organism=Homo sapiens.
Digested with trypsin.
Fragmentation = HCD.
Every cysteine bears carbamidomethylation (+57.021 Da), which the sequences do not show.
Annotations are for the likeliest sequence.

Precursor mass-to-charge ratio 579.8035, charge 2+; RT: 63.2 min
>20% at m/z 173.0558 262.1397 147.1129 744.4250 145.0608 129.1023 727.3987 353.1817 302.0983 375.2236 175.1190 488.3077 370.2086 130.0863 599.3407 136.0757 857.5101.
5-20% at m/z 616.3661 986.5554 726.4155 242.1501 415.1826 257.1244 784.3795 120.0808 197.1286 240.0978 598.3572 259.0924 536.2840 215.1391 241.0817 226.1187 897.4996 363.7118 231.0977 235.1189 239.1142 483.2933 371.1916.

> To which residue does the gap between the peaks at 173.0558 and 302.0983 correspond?
Delta = 129.0425; match: glutamate (E) (residue mass 129.0426).

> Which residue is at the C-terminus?
K = lysine.

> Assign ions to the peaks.
y1-H2O (129.1023), y1-NH3 (130.0863), a1 (145.0608), y1 (147.1129), b1 (173.0558), internal IQ (242.1501), internal QQ (257.1244), y2 (262.1397), b2 (302.0983), internal EIQ-H2O (353.1817), y6-H2O^2 (363.7118), internal IQQ (370.2086), internal EIQ (371.1916), y3 (375.2236), b3 (415.1826), internal IQQL (483.2933), y4 (488.3077), y5-H2O (598.3572), y5-NH3 (599.3407), y5 (616.3661), y6-H2O (726.4155), y6-NH3 (727.3987), y6 (744.4250), b6 (784.3795), y7 (857.5101), y8 (986.5554)

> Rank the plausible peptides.
[Carbamyl]-EEIQQLLDK, 0.99

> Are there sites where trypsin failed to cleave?
There are none.